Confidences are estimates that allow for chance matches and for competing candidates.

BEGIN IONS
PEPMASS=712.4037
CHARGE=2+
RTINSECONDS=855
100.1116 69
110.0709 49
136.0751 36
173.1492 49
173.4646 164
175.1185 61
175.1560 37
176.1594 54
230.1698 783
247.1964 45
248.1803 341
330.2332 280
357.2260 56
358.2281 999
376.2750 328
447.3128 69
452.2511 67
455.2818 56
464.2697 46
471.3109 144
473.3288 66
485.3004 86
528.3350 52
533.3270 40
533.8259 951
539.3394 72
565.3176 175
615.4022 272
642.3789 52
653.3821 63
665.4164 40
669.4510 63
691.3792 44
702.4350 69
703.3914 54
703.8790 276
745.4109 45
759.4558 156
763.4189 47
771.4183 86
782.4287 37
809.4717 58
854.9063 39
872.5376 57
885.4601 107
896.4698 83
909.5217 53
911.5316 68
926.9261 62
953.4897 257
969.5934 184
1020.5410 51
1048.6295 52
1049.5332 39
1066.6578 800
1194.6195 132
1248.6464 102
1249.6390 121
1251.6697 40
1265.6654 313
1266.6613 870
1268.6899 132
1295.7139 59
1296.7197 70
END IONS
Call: (tmt)-QLGNENYK(tmt) (fairly confident, 90%)
Chemical formula: C57[13C]8H104N14[15N]2O19 | Precursor mass error: +3.9 ppm | Matched intensity: 37% | Backbone bonds with an ion: 7 of 7 | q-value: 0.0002 | Protein match: Putative heat shock protein (CTHT_0055270, G0SBY8) | Location: 262-269 | Precursor neutral mass: 1422.793 Da
Peak labels:
| m/z | ion |
|---|---|
| 358.2281 | b1 |
| 230.1698 | cleaved tag |
| 376.2750 | y1 |
| 330.2332 | a1 |
| 703.8790 | precursor-NH3²⁺ |
| 953.4897 | y6 |
| 471.3109 | b2 |
| 885.4601 | b6 |
| 771.4183 | b5 |
| 896.4698 | y5 |
| 539.3394 | y2 |
| 653.3821 | y3 |
| 703.3914 | precursor-H2O²⁺ |
| 528.3350 | b3 |
| 642.3789 | b4 |
| 1049.5332 | y7-NH3 |
| 782.4287 | y4 |
| 136.0751 | immonium Y |
Probably co-isolated: (tmt)-QPPLGSPAAK(tmt) (2+), giving y2 447.3128, b2 455.2818, y4 615.4022, b4 665.4164, y5 702.4350, y6 759.4558, b6 809.4717, y7 872.5376, y8 969.5934

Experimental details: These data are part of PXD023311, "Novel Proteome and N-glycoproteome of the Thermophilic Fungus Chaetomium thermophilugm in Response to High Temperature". Sample from Thermochaetoides thermophila. Sample details: strain: CGMCC 3.17990; material: mycelium; medium: CCM medium; time: 3 days growth; temperature: 30, 50 and 55 °C mixed in one TMT set; fraction: 15. For digestion, trypsin was used. Data were collected with HCD fragmentation on Q Exactive Plus.